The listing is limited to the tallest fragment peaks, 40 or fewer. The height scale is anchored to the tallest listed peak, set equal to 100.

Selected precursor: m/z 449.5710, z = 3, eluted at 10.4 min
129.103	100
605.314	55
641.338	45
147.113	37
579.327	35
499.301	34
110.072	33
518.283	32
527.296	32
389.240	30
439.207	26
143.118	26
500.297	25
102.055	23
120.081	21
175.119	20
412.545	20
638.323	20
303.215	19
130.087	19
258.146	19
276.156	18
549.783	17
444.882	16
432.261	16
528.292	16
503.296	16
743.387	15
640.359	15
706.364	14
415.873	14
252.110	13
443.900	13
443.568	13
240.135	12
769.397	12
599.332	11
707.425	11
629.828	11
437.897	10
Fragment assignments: 102.055 (imm. E), 129.103 (y1-H2O), 130.087 (y1-NH3), 147.113 (y1), 258.146 (y2-H2O), 276.156 (y2), 389.240 (y3), 443.568 (precursor-H2O+++), 443.900 (precursor-H2O+++ 13C), 499.301 (a5), 518.283 (y4), 527.296 (b5), 605.314 (y5), 641.338 (b6), 706.364 (y6)
Sequences that fit:
- AGRIENTSELEK [near certain, 99%]
Formula: C55H95N17O22 | Error: +5.5 ppm | Bond coverage: 7 of 11 | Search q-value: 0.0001 | Precursor neutral mass: 1345.691 Da

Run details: Species in the dataset: Nitratidesulfovibrio vulgaris str. Hildenborough and Methanococcus maripaludis S2. The sample: treatment: monoculture; material: whole cells; medium: CCMA medium, anaerobic, 37 °C; time: stationary phase. Proteins were proteolysed with trypsin. The measurements used Orbitrap Exploris 480 as the mass spectrometer and HCD for fragmentation.